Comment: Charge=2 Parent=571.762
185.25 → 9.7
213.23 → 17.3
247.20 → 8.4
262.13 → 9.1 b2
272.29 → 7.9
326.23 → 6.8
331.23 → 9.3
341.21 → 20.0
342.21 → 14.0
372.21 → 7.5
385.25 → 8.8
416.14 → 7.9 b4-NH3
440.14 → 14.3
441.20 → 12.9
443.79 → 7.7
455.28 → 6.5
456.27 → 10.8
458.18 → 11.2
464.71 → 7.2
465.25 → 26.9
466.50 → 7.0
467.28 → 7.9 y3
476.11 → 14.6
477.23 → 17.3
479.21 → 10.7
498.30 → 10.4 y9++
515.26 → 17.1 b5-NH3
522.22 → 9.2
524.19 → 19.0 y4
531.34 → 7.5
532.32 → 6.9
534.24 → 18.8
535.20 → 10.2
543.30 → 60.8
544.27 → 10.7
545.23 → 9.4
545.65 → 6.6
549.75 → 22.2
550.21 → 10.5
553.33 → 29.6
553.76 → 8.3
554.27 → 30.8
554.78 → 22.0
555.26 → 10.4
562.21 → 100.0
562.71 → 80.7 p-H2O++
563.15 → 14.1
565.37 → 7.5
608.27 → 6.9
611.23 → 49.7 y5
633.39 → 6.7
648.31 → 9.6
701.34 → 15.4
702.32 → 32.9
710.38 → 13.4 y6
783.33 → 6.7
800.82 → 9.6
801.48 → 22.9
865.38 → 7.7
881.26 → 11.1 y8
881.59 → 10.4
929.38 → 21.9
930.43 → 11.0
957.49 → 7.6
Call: FNGNVSGEYR, 0.99
Mods: none | Chemical formula: C49H71N15O17 | Taxon: Prymnesium parvum | Order not shown by the fragments: G3-N4, E8-R10

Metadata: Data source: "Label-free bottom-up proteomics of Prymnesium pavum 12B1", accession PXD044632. Species: Prymnesium parvum. Recorded for this sample: strain: 12B1; material: lyophilized cell pellet; extract: tryptic peptides (urea/SDS lysate). For digestion, trypsin was used. Instrument used: Orbitrap Fusion. Fragmentation used: CID. Low-resolution MS/MS; allow 0.5 m/z on fragment masses.